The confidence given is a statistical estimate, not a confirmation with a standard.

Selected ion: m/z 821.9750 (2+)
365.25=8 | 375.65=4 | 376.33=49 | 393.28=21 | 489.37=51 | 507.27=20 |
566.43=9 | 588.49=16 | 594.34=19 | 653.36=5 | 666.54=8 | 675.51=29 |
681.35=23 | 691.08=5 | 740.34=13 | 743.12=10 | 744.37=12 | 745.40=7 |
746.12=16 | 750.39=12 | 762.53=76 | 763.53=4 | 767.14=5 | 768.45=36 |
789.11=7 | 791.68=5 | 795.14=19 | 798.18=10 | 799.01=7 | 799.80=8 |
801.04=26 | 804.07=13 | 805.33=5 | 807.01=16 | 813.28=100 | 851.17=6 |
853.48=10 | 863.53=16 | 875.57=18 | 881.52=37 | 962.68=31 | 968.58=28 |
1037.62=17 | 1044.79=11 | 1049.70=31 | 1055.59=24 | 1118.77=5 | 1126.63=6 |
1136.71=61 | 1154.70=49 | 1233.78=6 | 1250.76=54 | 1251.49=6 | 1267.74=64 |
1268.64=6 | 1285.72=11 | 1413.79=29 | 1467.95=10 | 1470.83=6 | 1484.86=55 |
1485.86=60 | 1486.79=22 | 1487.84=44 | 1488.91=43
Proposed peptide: [+229.1629]-YNSSSISSVLK[+229.1629] (confident, 99%)
Explained intensity: 66%; Cleavages seen: 10 of 10; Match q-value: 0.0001; Species: Homo sapiens; Observed mass: 1641.935 Da; Residues whose order the peaks leave open: none
Fragment matches:
365.25=8 (a1) | 375.65=4 (unknown) | 376.33=49 (y1) | 393.28=21 (b1) | 489.37=51 (y2) | 507.27=20 (b2) |
566.43=9 (a3) | 588.49=16 (y3) | 594.34=19 (b3) | 653.36=5 (a4) | 666.54=8 (unknown) | 675.51=29 (y4) |
681.35=23 (b4) | 691.08=5 (unknown) | 740.34=13 (unknown) | 743.12=10 (unknown) | 744.37=12 (unknown) | 745.40=7 (unknown) |
746.12=16 (unknown) | 750.39=12 (b5-H2O) | 762.53=76 (y5) | 763.53=4 (y5 iso1) | 767.14=5 (unknown) | 768.45=36 (b5) |
789.11=7 (unknown) | 791.68=5 (unknown) | 795.14=19 (unknown) | 798.18=10 (unknown) | 799.01=7 (unknown) | 799.80=8 (unknown) |
801.04=26 (unknown) | 804.07=13 (unknown) | 805.33=5 (unknown) | 807.01=16 (unknown) | 813.28=100 (p-H2O++) | 851.17=6 (unknown) |
853.48=10 (a6) | 863.53=16 (b6-H2O) | 875.57=18 (y6) | 881.52=37 (b6) | 962.68=31 (y7) | 968.58=28 (b7) |
1037.62=17 (b8-H2O) | 1044.79=11 (unknown) | 1049.70=31 (y8) | 1055.59=24 (b8) | 1118.77=5 (y9-H2O) | 1126.63=6 (a9) |
1136.71=61 (y9) | 1154.70=49 (b9) | 1233.78=6 (y10-NH3) | 1250.76=54 (y10) | 1251.49=6 (unknown) | 1267.74=64 (b10) |
1268.64=6 (b10 iso1) | 1285.72=11 (unknown) | 1413.79=29 (unknown) | 1467.95=10 (unknown) | 1470.83=6 (unknown) | 1484.86=55 (unknown) |
1485.86=60 (unknown) | 1486.79=22 (unknown) | 1487.84=44 (unknown) | 1488.91=43 (unknown)

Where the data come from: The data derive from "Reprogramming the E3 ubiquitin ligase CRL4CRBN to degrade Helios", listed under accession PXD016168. Sample from Homo sapiens. Conditions of this sample: run type: fraction series; strain: Jurkat; material: cells; health: T-cell acute lymphoblastic leukemia cell line; time: 4 hours; tmt channels: vehicle (DMSO) x3, ALV1 1 µM, ALV2 1 µM; fraction: 8. Proteolysis: trypsin. Data were collected with CID fragmentation on Orbitrap Fusion Lumos. Fragment tolerance: 0.5 m/z.